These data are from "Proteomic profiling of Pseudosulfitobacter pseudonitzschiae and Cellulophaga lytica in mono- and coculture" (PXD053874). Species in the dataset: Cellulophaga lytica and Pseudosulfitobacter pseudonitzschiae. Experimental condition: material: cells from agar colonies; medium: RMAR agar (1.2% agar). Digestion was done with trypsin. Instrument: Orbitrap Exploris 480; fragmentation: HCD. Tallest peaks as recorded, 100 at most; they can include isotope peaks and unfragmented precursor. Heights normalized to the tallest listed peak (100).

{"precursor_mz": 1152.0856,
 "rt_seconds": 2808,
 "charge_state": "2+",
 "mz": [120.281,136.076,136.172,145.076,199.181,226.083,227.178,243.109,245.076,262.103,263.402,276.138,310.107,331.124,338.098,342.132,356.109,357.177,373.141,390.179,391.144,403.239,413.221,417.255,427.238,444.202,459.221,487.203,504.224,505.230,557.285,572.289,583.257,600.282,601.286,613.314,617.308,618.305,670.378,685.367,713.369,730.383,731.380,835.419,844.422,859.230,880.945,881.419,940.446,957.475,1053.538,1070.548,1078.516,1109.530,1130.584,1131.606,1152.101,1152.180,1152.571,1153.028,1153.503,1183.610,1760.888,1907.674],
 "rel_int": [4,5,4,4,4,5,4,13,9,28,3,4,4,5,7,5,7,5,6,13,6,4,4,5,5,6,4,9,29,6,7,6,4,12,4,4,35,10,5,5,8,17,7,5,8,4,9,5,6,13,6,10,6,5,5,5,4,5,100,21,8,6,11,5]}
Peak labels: y2 +NE 262.10, y3 +E 391.14, b2 +NQ 243.11, b3 +F 390.18, b4 +N 504.22, b5 +I 617.31, b6 +I 730.38, y2-NH3 245.08, y3-H2O 373.14, y4-NH3 487.20, b2-NH3 226.08, b5-NH3 600.28, b6-NH3 713.37, internal II-CO 199.18, internal II 227.18, internal DTN 331.12, internal LEN 357.18, b4 M+1 505.23, b5-NH3 M+1 601.29, b6 M+1 731.38
Match: NQFNIIANNTLDTNLILENE (0.90)
Modified residues: none
Formula: C99H159N27O36
Monoisotopic mass: 2302.1441 Da
Share of listed intensity explained: 38%
Backbone bonds with an ion: 7 of 19
Measured neutral mass: 2302.157 Da